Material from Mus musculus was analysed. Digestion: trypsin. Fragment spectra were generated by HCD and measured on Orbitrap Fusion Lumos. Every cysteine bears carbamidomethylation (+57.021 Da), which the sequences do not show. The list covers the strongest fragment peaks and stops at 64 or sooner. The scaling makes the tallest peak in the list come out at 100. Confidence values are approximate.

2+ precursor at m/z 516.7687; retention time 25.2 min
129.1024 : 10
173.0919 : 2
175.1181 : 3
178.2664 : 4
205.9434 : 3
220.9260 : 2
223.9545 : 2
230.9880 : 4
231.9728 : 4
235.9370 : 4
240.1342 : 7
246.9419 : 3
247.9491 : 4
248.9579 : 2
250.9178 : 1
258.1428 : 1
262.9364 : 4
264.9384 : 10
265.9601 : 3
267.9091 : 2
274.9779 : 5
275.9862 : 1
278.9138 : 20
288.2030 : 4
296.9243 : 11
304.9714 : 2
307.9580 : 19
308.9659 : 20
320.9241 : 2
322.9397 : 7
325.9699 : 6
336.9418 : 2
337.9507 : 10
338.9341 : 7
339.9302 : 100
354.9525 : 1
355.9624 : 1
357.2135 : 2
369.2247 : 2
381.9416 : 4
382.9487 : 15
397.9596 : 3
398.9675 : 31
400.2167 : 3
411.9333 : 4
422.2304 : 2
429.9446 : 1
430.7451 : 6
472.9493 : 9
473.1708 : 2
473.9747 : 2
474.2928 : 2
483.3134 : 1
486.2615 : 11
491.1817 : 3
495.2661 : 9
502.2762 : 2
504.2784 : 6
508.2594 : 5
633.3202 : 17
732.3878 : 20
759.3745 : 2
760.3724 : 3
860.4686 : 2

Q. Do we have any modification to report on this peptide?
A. Yes (carbamylation on the N-terminus).

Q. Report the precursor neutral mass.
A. Taking the proton mass 1.00728 off the m/z and then multiplying by 2 gives 1031.523 Da.

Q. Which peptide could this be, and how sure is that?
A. [+43.0058]-EKVESELR
Match confidence: good

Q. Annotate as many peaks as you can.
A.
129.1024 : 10 ?
173.0919 : 2 ?
175.1181 : 3 y1+
178.2664 : 4 ?
205.9434 : 3 ?
220.9260 : 2 ?
223.9545 : 2 ?
230.9880 : 4 ?
231.9728 : 4 ?
235.9370 : 4 ?
240.1342 : 7 ?
246.9419 : 3 ?
247.9491 : 4 ?
248.9579 : 2 ?
250.9178 : 1 ?
258.1428 : 1 ?
262.9364 : 4 ?
264.9384 : 10 ?
265.9601 : 3 ?
267.9091 : 2 ?
274.9779 : 5 ?
275.9862 : 1 ?
278.9138 : 20 ?
288.2030 : 4 y2+
296.9243 : 11 ?
304.9714 : 2 ?
307.9580 : 19 ?
308.9659 : 20 ?
320.9241 : 2 ?
322.9397 : 7 ?
325.9699 : 6 ?
336.9418 : 2 ?
337.9507 : 10 ?
338.9341 : 7 ?
339.9302 : 100 ?
354.9525 : 1 ?
355.9624 : 1 ?
357.2135 : 2 ?
369.2247 : 2 ?
381.9416 : 4 ?
382.9487 : 15 ?
397.9596 : 3 ?
398.9675 : 31 ?
400.2167 : 3 b3+
411.9333 : 4 ?
422.2304 : 2 y7-NH3++
429.9446 : 1 ?
430.7451 : 6 y7++
472.9493 : 9 ?
473.1708 : 2 ?
473.9747 : 2 ?
474.2928 : 2 ?
483.3134 : 1 ?
486.2615 : 11 y4-H2O+
491.1817 : 3 ?
495.2661 : 9 ?
502.2762 : 2 ?
504.2784 : 6 y4+
508.2594 : 5 p-NH3++
633.3202 : 17 y5+
732.3878 : 20 y6+
759.3745 : 2 ?
760.3724 : 3 ?
860.4686 : 2 ?